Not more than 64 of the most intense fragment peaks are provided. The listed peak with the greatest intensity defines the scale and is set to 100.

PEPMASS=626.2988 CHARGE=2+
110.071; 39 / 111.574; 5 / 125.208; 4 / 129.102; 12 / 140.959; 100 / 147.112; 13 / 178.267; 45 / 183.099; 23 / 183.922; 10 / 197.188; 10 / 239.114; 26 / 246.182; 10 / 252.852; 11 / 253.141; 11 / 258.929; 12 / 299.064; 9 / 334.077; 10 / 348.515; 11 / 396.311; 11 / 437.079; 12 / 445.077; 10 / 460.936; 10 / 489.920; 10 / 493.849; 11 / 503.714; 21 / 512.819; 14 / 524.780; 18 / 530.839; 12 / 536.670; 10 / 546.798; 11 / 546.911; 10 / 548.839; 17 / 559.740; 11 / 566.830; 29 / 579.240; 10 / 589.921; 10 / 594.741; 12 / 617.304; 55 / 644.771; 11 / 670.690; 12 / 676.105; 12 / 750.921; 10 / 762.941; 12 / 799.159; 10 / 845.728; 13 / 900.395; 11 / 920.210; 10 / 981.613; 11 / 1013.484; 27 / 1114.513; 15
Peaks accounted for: parent-H2O(2+) = 617.304, imm(H) = 110.071, y9 = 1013.484, b2 = 239.114, b9(2+) = 503.714, y10 = 1114.513, y1 = 147.112, y1-H2O = 129.102, y8 = 900.395, y2 = 246.182
Peptide call: HTINGHNCEVK - near certain, 99%
Monoisotopic mass: 1250.5826 Da | Explained intensity: 28% | Bond coverage: 5 of 10 | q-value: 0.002 | From protein: Heterogeneous nuclear ribonucleoprotein A3 (HNRNPA3, P51991) | Location: 189-199 | Measured neutral mass: 1250.583 Da | Order not shown by the fragments: N4-E9

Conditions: The sample originates from Homo sapiens. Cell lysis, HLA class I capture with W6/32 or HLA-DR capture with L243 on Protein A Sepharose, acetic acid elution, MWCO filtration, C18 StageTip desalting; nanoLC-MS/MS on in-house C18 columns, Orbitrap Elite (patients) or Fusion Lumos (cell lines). Conditions of this sample: clinical group: acute myeloid leukemia; extract: HLA-bound peptides (immunoprecipitation). Digestion enzyme: none used. Spectra were acquired by HCD fragmentation.